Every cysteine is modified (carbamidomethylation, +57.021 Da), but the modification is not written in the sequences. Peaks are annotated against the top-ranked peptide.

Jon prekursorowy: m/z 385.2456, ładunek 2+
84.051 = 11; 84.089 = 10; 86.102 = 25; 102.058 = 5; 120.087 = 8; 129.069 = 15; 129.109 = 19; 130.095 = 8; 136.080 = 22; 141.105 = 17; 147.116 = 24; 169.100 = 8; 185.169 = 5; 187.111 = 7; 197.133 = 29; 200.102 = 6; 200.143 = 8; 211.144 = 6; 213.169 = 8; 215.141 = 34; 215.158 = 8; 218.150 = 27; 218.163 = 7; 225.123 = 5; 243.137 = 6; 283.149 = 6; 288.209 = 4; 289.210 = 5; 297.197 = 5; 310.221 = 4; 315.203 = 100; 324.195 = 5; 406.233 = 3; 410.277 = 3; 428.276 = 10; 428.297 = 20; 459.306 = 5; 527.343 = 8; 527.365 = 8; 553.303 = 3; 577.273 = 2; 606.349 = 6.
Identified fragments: 215.141 -> a2+, 218.150 -> y2+, 225.123 -> b2-H2O+, 243.137 -> b2+, 315.203 -> y3+, 324.195 -> b3-H2O+, 410.277 -> y4-H2O+, 527.365 -> y5+
Best candidate: EIVLPAK (prob. 0.75)
Observed mass: 768.477 Da

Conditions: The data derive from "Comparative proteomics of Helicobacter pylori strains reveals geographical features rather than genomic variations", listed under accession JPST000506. Sample conditions: organism: Helicobacter pylori. Proteolysis was carried out with trypsin.